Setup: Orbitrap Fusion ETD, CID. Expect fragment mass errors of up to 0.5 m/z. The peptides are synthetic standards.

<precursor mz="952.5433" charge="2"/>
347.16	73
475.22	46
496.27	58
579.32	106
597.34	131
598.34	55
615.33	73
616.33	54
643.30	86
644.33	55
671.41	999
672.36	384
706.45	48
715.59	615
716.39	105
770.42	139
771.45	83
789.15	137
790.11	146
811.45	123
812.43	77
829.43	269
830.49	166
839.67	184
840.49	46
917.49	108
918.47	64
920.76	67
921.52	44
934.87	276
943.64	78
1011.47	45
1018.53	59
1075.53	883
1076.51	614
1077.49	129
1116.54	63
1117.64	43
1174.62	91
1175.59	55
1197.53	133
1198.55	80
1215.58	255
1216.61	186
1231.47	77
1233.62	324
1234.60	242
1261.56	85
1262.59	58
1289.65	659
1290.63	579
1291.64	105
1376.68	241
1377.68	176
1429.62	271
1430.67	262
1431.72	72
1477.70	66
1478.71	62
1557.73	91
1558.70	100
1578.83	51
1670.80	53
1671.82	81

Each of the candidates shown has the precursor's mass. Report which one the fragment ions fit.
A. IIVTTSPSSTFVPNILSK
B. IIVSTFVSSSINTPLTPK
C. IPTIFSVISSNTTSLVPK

(A)

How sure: very strong, 99%
Ion assignments: y3 (347.16), b6-H2O (597.34), b6 (615.33), y6 (671.41), y6 isotope (672.36), y7 (770.42), y15 2+ (790.11), y16 2+ (839.67), y8 (917.49), y8 isotope (918.47), precursor-H2O 2+ (943.64), y9 (1018.53), b11-H2O (1116.54), b11-H2O isotope (1117.64), y11-H2O (1174.62), b12-H2O (1215.58), b12-H2O isotope (1216.61), b12 (1233.62), b12 isotope (1234.60), y12 (1289.65), y12 isotope (1290.63), y13 (1376.68), y13 isotope (1377.68), y14 (1477.70), y14 isotope (1478.71), b15 (1557.73), b15 isotope (1558.70), y15 (1578.83), b16 (1670.80)